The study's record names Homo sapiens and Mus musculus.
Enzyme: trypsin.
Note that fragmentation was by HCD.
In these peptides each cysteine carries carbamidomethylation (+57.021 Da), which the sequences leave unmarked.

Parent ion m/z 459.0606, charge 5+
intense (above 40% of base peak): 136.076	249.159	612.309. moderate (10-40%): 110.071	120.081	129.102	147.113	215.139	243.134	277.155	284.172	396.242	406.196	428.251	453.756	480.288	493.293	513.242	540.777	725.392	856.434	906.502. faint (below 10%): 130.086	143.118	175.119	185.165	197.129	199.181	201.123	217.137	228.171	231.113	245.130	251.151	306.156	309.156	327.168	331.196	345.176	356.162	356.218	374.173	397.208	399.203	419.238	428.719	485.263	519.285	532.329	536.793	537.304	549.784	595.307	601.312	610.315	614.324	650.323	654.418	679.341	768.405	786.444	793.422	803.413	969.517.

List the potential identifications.
VKLEGHELPSELPAHLLPPSK
Est. probability: 0.99
Close rivals: none

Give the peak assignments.
| m/z | ion |
|---|---|
| 110.071 | imm. H |
| 129.102 | y1-H2O |
| 130.086 | y1-NH3 |
| 147.113 | y1 |
| 228.171 | b2 |
| 306.156 | PAH internal |
| 331.196 | y3 |
| 396.242 | y7 2+ |
| 397.208 | b7 2+ |
| 419.238 | LPAH internal |
| 428.251 | y4 |
| 453.756 | b8 2+ |
| 480.288 | y9 2+ |
| 536.793 | b10-H2O 2+ |
| 595.307 | PSELPA internal |
| 601.312 | b11-H2O 2+ |
| 610.315 | b11 2+ |
| 654.418 | y6 |
| 793.422 | b7 |
| 906.502 | b8 |
Probable co-eluting peptide: YLELMIVNDHK (3+, m/z 458.91): b2 277.155, y2 284.172, b3 406.196, y4 513.242, b4 519.285, y5 612.309, b5 650.323, y6 725.392, y7 856.434, y8 969.517